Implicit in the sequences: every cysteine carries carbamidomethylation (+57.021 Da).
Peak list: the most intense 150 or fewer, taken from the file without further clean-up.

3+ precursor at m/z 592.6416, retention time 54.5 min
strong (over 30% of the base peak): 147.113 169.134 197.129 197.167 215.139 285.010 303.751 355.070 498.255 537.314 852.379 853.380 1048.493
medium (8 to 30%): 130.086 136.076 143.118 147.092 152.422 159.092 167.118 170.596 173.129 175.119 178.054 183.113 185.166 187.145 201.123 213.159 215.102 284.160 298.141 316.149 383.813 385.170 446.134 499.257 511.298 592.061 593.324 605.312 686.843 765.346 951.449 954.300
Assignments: 147.113 [y(1) +K], 605.312 [y(5)], 765.346 [y(6) +C], 852.379 [y(7) +S], 951.449 [y(8) +V], 1048.493 [y(9) +P], 201.123 [b(2) +LS], 316.149 [b(3) +D], 130.086 [y(1)-NH3], 183.113 [b(2)-H2O], 298.141 [b(3)-H2O], 498.255 [b(5)-H2O], 173.129 [a(2)], 284.160 [int PVS], 499.257 [b(5)-H2O 13C], 853.380 [y(7) 13C]
Hits:
* LSDVTLVPVSCSELEK - very strong, 99%
Elemental formula: C76H130N18O28S
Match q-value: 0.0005
Protein: DDAH family member 2, ADMA-independent (DDAH2, F6TY61)
Location: 252-267
Species: Equus caballus
Stretches of unproven order: L1-S2, V4-V7, S12-E15

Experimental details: Organism(s): Equus caballus. Sample conditions: material: dental pulp of cheek tooth; extract: guanidine hydrochloride extract. Digestion protease: trypsin. The spectra were recorded on Q Exactive HF.